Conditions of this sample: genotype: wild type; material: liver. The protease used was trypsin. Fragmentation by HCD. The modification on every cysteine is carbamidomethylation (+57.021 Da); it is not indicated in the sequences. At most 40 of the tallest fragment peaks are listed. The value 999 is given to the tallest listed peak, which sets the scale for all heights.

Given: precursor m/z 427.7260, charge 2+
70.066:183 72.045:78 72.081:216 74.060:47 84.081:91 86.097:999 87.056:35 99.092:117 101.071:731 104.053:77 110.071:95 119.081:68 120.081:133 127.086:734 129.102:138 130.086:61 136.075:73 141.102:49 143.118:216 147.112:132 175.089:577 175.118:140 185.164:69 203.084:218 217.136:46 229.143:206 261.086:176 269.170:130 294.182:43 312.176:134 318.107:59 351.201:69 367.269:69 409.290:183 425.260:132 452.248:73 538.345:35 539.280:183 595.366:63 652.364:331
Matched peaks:
147.112: y1 +K
294.182: y2 +F
351.201: y3 +G
452.248: y4 +T
539.280: y5 +S
652.364: y6 +L
203.084: b2 +AM
129.102: y1-18
130.086: y1-17
175.089: a2
74.060: imm. T
84.081: imm. K-17
86.097: imm. L/I
104.053: imm. M
120.081: imm. F
Proposed peptides:
- AMLSTGFK, 0.99
Modifications: none; Monoisotopic mass: 853.4368 Da; Matched intensity: 44%; Bonds covered: 6 of 7; Observed mass: 853.437 Da; Residues whose order the peaks leave open: A1-M2